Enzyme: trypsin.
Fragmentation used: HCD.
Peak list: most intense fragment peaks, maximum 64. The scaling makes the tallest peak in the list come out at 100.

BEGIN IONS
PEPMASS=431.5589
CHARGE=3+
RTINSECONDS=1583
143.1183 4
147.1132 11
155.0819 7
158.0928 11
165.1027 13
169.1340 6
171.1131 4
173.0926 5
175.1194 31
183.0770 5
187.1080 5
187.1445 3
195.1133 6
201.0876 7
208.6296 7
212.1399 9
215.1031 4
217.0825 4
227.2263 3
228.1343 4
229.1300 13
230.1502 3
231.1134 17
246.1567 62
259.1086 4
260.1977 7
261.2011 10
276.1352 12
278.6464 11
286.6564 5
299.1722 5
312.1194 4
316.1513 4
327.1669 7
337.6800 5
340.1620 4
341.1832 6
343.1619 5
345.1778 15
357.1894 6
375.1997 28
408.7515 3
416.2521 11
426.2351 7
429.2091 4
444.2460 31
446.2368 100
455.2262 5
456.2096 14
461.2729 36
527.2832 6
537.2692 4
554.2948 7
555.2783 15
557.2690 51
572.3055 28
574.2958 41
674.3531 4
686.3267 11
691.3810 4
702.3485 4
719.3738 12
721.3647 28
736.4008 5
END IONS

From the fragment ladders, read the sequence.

Precursor neutral mass is 1291.655 Da (m/z 431.5589, charge state 3+).

From a start of water plus a proton (19.018), the y ions read from the C-terminal end:
y1 175.1194: +156.1016 = R
y2 246.1567: +71.0373 = A
y3 375.1997: +129.0430 = E
y4 446.2368: +71.0371 = A
y5 574.2958: +128.0590 = Q
y6 721.3647: +147.0689 = F
What remains between the final y ion and the whole peptide (MH+)? 571.30 = a gap that this step does not resolve

b series (read from the N-terminus; start 1.007, a proton):
b2 230.1502: +229.1429 = a mass that would fit K + T
b3 345.1778: +115.0276 = D
b4 444.2460: +99.0682 = V
b5 572.3055: +128.0595 = Q
b6 719.3738: +147.0683 = F

So far the sequence reads {229.1429}DVQFQAEAR, with masses in place of the unread parts.

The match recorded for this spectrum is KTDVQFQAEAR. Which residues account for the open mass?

229.1429: KT, 229.143 by calculation
Calculated mass 1291.652 Da; observed 1291.655 Da.

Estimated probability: 0.99
Fragment annotation:
  158.0928 y1-NH3
  173.0926 b3^2
  175.1194 y1
  183.0770 int(AE-H2O)
  187.1080 int(DV-CO)
  201.0876 int(AE)
  212.1399 b2-H2O
  215.1031 int(DV)
  217.0825 int(TD)
  228.1343 int(VQ)
  229.1300 y2-NH3
  230.1502 b2
  246.1567 y2
  276.1352 int(QF)
  278.6464 y5-H2O^2
  286.6564 b5^2
  316.1513 int(TDV)
  327.1669 b3-H2O
  343.1619 int(DVQ)
  345.1778 b3
  357.1894 y3-H2O
  375.1997 y3
  416.2521 a4
  426.2351 b4-H2O
  429.2091 y4-NH3
  444.2460 b4
  446.2368 y4
  554.2948 b5-H2O
  555.2783 b5-NH3
  557.2690 y5-NH3
  572.3055 b5
  574.2958 y5
  691.3810 a6
  702.3485 b6-NH3
  719.3738 b6
  721.3647 y6